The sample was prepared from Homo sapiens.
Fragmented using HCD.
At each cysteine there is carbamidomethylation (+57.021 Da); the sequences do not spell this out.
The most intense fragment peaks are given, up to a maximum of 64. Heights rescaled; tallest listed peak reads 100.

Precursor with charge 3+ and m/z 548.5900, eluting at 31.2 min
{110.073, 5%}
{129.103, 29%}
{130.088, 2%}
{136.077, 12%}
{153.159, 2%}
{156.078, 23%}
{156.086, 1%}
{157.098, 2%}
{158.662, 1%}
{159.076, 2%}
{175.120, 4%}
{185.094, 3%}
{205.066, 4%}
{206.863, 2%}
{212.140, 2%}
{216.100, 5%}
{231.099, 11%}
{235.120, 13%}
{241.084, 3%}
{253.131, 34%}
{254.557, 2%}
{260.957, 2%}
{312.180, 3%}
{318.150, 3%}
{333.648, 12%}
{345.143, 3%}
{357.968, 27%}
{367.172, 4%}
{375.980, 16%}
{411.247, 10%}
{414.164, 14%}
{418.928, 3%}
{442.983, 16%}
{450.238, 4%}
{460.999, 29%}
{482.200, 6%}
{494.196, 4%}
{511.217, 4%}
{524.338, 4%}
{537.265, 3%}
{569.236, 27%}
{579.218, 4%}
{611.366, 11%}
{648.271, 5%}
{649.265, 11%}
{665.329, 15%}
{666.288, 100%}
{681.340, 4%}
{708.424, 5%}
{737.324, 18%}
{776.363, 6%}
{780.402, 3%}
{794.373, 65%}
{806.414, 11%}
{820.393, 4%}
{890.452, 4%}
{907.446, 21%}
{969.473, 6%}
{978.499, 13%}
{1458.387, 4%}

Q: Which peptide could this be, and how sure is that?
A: KTGYSQELAPSDNPH [90%]

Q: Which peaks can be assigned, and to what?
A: 666.288: y6+, 794.373: b7+, 253.131: y2+, 569.236: y5+, 156.078: y1+, 907.446: b8+, 737.324: y7+, 665.329: b6+, 414.164: internal PSDN, 235.120: y2-H2O+, 978.499: b9+, 333.648: y6++, 136.077: imm. Y, 649.265: y6-NH3+, 482.200: y4+, 776.363: b7-H2O+, 110.073: imm. H, 216.100: internal SQ, 648.271: y6-H2O+, 367.172: y3+, 511.217: internal PSDNP, 450.238: b4+, 345.143: internal SQE, 185.094: internal PS, 537.265: b5+, 212.140: b2-H2O+, 157.098: internal PS-CO, 159.076: internal TG

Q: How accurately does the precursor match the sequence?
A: -6.4 ppm, based on a calculated m/z of 548.5935.